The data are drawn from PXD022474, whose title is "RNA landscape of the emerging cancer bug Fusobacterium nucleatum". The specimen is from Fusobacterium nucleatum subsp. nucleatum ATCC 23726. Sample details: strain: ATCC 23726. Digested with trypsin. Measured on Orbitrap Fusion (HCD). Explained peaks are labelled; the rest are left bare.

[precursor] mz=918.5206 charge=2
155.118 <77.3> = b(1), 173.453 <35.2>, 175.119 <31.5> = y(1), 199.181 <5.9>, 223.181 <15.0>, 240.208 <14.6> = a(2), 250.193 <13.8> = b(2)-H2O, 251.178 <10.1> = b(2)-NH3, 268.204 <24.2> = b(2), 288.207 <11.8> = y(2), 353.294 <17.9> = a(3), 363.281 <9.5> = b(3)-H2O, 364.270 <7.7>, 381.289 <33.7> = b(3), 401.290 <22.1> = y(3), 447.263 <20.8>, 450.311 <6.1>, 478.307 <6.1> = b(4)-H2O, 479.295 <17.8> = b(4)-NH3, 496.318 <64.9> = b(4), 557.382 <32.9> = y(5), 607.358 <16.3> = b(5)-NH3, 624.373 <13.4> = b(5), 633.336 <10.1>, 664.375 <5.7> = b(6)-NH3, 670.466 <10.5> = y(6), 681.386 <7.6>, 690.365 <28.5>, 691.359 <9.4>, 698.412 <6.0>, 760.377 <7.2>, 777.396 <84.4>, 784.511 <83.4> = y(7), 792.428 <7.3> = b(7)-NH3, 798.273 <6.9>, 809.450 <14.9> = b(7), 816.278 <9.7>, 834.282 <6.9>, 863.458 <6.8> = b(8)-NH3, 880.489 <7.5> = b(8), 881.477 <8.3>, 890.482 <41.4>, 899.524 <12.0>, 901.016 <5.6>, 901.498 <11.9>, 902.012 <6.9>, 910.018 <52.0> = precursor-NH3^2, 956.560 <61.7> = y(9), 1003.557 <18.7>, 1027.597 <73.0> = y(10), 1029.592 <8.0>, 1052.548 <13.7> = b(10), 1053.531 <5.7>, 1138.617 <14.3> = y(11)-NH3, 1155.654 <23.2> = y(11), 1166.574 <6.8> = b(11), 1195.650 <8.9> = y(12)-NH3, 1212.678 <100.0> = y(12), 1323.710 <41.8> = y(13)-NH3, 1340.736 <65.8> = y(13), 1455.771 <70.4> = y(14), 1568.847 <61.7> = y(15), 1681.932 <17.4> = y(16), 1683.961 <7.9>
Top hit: [Delta:H(2)C(2)]-KLLDQGQAGDNIGVLLR, fairly high, 90%
Modifications: an acetaldehyde adduct on the N-terminus; Theoretical neutral mass: 1835.0265 Da; Precursor error: +0.1 ppm; Matched intensity: 75%; Measured neutral mass: 1835.027 Da; Order taken from the database: G9-D10, G13-V14